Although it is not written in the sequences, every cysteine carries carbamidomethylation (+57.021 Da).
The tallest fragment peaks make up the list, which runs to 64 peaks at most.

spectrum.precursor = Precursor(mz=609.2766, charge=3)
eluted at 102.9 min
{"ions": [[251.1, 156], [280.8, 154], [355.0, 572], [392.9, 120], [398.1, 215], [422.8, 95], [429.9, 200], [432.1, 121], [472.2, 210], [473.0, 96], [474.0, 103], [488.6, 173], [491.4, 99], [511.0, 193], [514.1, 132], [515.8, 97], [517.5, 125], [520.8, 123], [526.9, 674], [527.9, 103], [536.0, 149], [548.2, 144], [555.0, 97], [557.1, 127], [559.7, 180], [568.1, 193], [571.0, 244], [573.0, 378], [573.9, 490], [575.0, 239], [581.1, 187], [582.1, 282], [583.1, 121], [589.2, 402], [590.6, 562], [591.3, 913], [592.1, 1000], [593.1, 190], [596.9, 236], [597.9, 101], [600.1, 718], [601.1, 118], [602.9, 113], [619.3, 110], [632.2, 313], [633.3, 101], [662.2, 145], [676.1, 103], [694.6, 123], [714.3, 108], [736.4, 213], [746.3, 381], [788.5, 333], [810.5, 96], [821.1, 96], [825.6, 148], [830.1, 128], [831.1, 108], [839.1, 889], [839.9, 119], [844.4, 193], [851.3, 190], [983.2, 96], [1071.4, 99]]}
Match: GNEMAEVLMDFPQLTM
Match confidence: 0.90
Mass error: -0.9 ppm
Backbone bonds with an ion: 8 of 15
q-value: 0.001
Cleavage: one end was not made by the enzyme
Fragment assignments:
ion	m/z
y2 +TM	251.1
y5 +PQL	589.2
y6 +F	736.4
y7 +D	851.3
b4	432.1
b6 +AE	632.2
b8 +VL	844.4
b8²⁺	422.8
b11²⁺ +MDF	619.3
b14²⁺ +PQL	788.5
b15²⁺ +T	839.1
b7-NH3	714.3
b6 isotope	633.3

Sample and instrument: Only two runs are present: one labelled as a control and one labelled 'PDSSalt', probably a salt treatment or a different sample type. The protease here was trypsin. Fragmentation | CID. Fragments were measured at unit resolution, so match them within 0.5 m/z.